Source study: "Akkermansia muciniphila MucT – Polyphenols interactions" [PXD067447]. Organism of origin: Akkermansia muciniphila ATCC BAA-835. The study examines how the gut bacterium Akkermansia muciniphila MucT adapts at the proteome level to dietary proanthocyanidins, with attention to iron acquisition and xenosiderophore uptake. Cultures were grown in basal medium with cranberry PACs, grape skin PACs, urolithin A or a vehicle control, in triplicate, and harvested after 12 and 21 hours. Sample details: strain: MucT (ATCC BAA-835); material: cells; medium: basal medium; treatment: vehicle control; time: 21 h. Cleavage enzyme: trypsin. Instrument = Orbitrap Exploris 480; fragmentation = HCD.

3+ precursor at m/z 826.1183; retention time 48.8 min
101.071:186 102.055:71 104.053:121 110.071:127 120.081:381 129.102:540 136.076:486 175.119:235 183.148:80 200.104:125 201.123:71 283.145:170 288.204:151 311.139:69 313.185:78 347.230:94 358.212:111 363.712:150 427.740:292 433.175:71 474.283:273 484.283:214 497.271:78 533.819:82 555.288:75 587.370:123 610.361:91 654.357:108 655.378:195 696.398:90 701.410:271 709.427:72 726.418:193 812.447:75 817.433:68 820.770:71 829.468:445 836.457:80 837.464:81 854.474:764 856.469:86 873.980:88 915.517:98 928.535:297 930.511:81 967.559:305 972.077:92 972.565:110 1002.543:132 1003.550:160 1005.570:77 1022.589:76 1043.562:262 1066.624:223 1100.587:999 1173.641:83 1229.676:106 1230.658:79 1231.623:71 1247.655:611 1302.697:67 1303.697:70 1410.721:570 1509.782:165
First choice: GTKAPSLAQIVYFGDVQNLWIR, 99%
Modifications: none; Elemental formula: C115H178N30O31; Precursor error: +2.3 ppm; Bond coverage: 16 of 21; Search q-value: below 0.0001; From protein: Glycosyl hydrolase family 98 putative carbohydrate binding module (Amuc_1438, B2UKY7); Taxon: Akkermansia muciniphila; Precursor neutral mass: 2475.333 Da; Order taken from the database: G1-A4, P5-L7
Labelled peaks:
1100.587 → y9
854.474 → b9
1247.655 → y10
1410.721 → y11
136.076 → imm. Y
829.468 → y6
120.081 → imm. F
967.559 → b10
928.535 → y7
427.740 → b9(2+)
474.283 → y3
701.410 → y5
1043.562 → y8
175.119 → y1
1066.624 → b11
484.283 → b10(2+)
655.378 → b7
726.418 → b8
101.071 → imm. Q
283.145 → internal YF-CO
1509.782 → y12
288.204 → y2
363.712 → b8(2+)
1002.543 → y17-H2O(2+)
200.104 → internal AQ
587.370 → y4
358.212 → b4
610.361 → internal PSLAQI
533.819 → b11(2+)
837.464 → b9-H2O M+1
836.457 → b9-H2O
497.271 → internal PSLAQ
812.447 → y6-NH3
201.123 → internal SL
311.139 → internal YF